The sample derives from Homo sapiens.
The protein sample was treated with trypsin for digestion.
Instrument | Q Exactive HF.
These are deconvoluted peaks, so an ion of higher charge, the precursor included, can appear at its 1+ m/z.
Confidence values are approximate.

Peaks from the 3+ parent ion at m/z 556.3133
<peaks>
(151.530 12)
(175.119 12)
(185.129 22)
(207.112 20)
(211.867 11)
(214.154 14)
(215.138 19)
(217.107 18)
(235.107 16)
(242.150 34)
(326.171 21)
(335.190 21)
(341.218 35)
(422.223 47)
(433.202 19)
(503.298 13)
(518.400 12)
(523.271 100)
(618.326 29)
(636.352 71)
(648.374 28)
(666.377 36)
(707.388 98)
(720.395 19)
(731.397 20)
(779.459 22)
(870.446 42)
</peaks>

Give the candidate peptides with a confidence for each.
QLVLETLYALTSSTK, 99%

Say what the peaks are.
internal AL at 185.13, internal YA-CO at 207.11, a2+ at 214.15, internal TL at 215.14, internal YA at 235.11, b2+ at 242.15, y3+ at 335.19, b3+ at 341.22, y4+ at 422.22, y5+ at 523.27, y6+ at 636.35, b6-H2O+ at 666.38, y7+ at 707.39, b7-H2O+ at 779.46, y8+ at 870.45

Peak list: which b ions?
b2 and b3.

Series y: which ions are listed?
y3, y4, y5, y6, y7 and y8.

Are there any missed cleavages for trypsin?
No missed sites.